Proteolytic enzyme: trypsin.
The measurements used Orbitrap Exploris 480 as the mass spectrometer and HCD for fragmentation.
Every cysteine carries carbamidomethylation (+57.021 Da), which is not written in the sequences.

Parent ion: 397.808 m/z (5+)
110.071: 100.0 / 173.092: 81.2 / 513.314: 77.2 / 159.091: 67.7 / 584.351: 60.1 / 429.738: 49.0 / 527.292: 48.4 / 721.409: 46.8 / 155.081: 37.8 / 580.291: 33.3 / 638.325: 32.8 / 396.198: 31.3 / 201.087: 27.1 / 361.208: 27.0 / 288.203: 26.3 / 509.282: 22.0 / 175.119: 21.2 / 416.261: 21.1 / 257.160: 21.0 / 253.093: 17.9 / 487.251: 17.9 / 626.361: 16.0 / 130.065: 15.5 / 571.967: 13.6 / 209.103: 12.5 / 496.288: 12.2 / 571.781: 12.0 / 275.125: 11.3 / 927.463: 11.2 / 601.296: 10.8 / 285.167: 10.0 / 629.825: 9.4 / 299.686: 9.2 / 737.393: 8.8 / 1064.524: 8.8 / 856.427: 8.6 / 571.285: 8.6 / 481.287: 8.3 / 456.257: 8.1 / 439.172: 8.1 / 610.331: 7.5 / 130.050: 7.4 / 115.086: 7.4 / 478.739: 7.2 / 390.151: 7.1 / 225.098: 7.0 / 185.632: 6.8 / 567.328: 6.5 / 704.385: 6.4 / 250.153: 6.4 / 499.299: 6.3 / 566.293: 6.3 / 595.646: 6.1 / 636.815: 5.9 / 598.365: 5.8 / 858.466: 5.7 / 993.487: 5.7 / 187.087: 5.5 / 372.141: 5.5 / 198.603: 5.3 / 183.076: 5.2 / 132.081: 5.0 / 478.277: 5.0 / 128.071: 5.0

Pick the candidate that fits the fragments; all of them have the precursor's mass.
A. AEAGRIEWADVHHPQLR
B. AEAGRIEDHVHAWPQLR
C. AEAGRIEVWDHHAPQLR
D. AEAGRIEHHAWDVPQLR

Candidate C. Counting the matched b and y ions gives 9 for A, 9 for B, 16 for C and 9 for D.

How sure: confident, 99%
Peaks accounted for:
| m/z | ion |
|---|---|
| 110.071 | Imm-H |
| 159.091 | Imm-W |
| 173.092 | a2 |
| 175.119 | y1 |
| 183.076 | b2-H2O |
| 201.087 | b2 |
| 209.103 | int. HA |
| 225.098 | int. DH-CO |
| 253.093 | int. DH |
| 257.160 | y4++ |
| 275.125 | int. HH |
| 285.167 | int. AGR |
| 288.203 | y2 |
| 361.208 | y6++ |
| 390.151 | int. DHH |
| 416.261 | y3 |
| 429.738 | y7++ |
| 439.172 | int. WDH |
| 456.257 | int. GRIE |
| 478.739 | y8-NH3++ |
| 487.251 | y8++ |
| 496.288 | y4-NH3 |
| 513.314 | y4 |
| 567.328 | y5-NH3 |
| 571.285 | y9-H2O++ |
| 571.781 | y9-NH3++ |
| 571.967 | y14+++ |
| 580.291 | y9++ |
| 584.351 | y5 |
| 595.646 | y15+++ |
| 629.825 | y10++ |
| 704.385 | y6-NH3 |
| 721.409 | y6 |
| 858.466 | y7 |